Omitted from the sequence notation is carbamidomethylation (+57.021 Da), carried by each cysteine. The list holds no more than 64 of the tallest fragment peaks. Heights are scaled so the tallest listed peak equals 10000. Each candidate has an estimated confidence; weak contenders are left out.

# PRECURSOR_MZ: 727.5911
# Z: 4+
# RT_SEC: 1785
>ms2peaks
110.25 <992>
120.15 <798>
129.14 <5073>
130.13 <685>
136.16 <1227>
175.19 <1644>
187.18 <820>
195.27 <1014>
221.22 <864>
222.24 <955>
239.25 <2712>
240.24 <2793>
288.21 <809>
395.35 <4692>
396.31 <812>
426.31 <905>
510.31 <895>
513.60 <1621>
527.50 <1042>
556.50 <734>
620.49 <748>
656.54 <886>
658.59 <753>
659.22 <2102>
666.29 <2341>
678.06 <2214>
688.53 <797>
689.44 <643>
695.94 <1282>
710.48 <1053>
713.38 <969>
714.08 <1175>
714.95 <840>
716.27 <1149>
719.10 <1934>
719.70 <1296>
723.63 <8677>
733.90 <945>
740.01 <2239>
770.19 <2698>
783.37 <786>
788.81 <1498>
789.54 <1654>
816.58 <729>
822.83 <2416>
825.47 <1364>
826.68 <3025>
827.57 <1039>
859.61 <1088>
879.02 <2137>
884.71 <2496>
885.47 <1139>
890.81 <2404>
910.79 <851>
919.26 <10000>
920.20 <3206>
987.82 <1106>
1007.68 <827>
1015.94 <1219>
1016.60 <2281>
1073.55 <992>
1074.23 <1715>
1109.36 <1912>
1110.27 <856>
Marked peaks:
* 175.19 = y1
* 395.35 = y3
* 510.31 = y4
* 825.47 = y6
* 656.54 = y10++
* 713.38 = y11++
* 770.19 = y12++
* 826.68 = y13++
* 890.81 = y14++
* 919.26 = y15++
* 987.82 = y16++
* 1015.94 = y17++
* 1073.55 = y18++
* 716.27 = y18+++
* 1109.36 = y19++
* 740.01 = y19+++
* 788.81 = y20+++
* 884.71 = y23+++
* 129.14 = b2++
* 222.24 = b4++
* 239.25 = b2-H2O
* 110.25 = H immonium
* 120.15 = F immonium
* 136.16 = Y immonium
* 396.31 = y3 isotope
Suggested sequence: QKGETFADGHGQLLNTNRDWEDGYR, 99%
Mods: none | Theoretical neutral mass: 2906.3332 Da | Explained intensity: 48% | Cleavages seen: 17 of 24 | From protein: Respiratory nitrate reductase 1 alpha chain (narG, P09152) | Location: 13-37 | Neutral mass: 2906.335 Da

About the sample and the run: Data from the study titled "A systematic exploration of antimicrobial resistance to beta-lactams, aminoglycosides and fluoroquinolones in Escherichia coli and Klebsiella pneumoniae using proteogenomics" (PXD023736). Organism(s): Escherichia coli. Sample conditions: material: cell pellet; medium: Mueller-Hinton II broth; time: overnight culture. The digest was prepared with trypsin. The measurements used Orbitrap Fusion Lumos as the mass spectrometer and HCD for fragmentation. MS2 resolution: low (0.5 m/z tolerance).